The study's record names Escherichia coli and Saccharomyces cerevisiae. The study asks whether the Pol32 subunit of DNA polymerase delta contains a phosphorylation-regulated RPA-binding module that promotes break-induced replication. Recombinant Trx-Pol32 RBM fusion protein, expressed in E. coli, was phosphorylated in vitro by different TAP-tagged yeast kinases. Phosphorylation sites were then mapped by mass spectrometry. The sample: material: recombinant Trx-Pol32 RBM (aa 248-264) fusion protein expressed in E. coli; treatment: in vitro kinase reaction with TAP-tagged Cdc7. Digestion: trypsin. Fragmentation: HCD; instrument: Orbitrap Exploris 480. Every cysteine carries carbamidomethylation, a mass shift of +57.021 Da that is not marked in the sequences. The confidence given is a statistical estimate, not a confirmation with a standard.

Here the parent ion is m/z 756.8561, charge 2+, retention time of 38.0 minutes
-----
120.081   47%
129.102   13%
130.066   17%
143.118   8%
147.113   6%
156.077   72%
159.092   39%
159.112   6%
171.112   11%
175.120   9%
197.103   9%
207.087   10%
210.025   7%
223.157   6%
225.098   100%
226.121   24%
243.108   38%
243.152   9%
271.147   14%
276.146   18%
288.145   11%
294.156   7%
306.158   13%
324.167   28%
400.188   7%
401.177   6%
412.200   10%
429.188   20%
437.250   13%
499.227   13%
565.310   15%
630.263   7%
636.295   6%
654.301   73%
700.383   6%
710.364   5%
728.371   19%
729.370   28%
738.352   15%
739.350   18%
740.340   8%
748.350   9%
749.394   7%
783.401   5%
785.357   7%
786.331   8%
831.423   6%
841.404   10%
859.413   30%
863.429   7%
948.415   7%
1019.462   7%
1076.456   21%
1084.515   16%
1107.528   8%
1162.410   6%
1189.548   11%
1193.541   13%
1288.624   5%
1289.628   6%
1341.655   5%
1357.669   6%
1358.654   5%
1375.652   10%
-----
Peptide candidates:
1. HSVLGAYMPQWSH (99%)
PTMs: none
Source protein: Bifunctional uridylyltransferase/uridylyl-removing enzyme (glnD, Q8X8Y6)
Species: Escherichia coli
Observed mass: 1511.698 Da
Stretches of unproven order: G5-A6, P9-Q10
What each peak is: 143.118 LG-CO internal | 156.077 y1 | 159.092 imm W | 171.112 LG internal | 197.103 a2 | 207.087 b2-H2O | 225.098 b2 | 243.108 y2 | 306.158 b3-H2O | 324.167 b3 | 412.200 PQW internal | 429.188 y3 | 437.250 b4 | 499.227 PQWS internal | 565.310 b6 | 636.295 y5-H2O | 654.301 y5 | 710.364 b7-H2O | 728.371 b7 | 748.350 precursor-NH3++ | 831.423 a8 | 841.404 b8-H2O | 859.413 b8 | 948.415 y7 | 1076.456 y9 | 1084.515 b10 | 1189.548 y10 | 1288.624 y11 | 1289.628 y11 M+1 | 1375.652 y12